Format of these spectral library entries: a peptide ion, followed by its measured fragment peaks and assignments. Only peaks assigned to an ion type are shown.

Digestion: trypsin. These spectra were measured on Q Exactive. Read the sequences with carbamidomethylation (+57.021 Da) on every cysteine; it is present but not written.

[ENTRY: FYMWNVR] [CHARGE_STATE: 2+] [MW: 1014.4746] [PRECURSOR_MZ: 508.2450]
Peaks
705.346   100% (y5)
574.307   42% (y4)
283.143   23% (a2)
868.409   23% (y6)
120.081   9% (immonium F)
136.075   8% (immonium Y)
311.138   6% (b2)
388.229   4% (y3)
432.168   3% (internal MWN)
688.317   3% (y5-NH3)
557.280   3% (y4-NH3)
371.202   2% (y3-NH3)
175.119   2% (y1)
318.126   1% (internal MW)
290.131   1% (internal MW-CO)
Match confidence: 99%

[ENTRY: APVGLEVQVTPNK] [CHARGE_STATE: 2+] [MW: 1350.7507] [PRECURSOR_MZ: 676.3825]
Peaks
1084.596   100% (y10)
914.489   42% (y8)
1183.654   39% (y11)
785.447   22% (y7)
358.207   21% (y3)
459.252   14% (y4)
640.859   14% (y12^2)
1027.576   7% (y9)
686.381   6% (y6)
169.096   5% (b2)
669.354   5% (y6-NH3)
794.445   4% (b8)
141.101   3% (a2)
169.133   3% (internal PV-CO)
254.150   3% (internal PVG)
666.375   3% (b7)
631.859   2% (y12-H2O^2)
325.186   2% (b4)
340.196   1% (y3-H2O)
212.103   1% (internal PN)
341.181   1% (y3-NH3)
268.165   1% (b3)
197.128   1% (internal PV)
Match confidence: 99%

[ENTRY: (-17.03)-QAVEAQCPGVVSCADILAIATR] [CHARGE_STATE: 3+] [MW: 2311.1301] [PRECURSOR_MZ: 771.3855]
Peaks
1190.617   100% (y11)
1103.576   62% (y10)
644.409   53% (y6)
531.324   44% (y5)
872.517   43% (y8)
943.542   42% (y9)
347.205   17% (y3)
460.285   14% (y4)
411.187   13% (b4)
482.227   12% (b5)
282.144   9% (b3)
254.150   6% (a3)
229.117   3% (internal VE)
Match confidence: 99%

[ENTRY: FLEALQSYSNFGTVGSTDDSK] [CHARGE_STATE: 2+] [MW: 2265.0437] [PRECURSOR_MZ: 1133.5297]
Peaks
1314.579   100% (y13)
966.435   87% (y10)
709.299   80% (y7)
1564.677   69% (y15)
1113.501   49% (y11)
1675.707   45% (y16-NH3)
1227.551   41% (y12)
1478.642   36% (y14 M+1)
1692.732   29% (y16)
1477.649   27% (y14)
808.369   26% (y8)
909.420   25% (y9)
461.238   16% (b4)
652.276   12% (y6)
565.245   12% (y5)
691.290   8% (y7-H2O)
390.201   7% (b3)
261.159   7% (b2)
233.164   6% (a2)
314.171   6% (internal LEA)
574.326   5% (b5)
702.376   4% (b6)
546.332   3% (a5)
464.200   3% (y4)
349.172   3% (y3)
234.145   2% (y2)
243.134   1% (internal LE)
242.150   1% (internal LQ)
427.255   1% (internal LEAL)
433.245   1% (a4)
Match confidence: 99%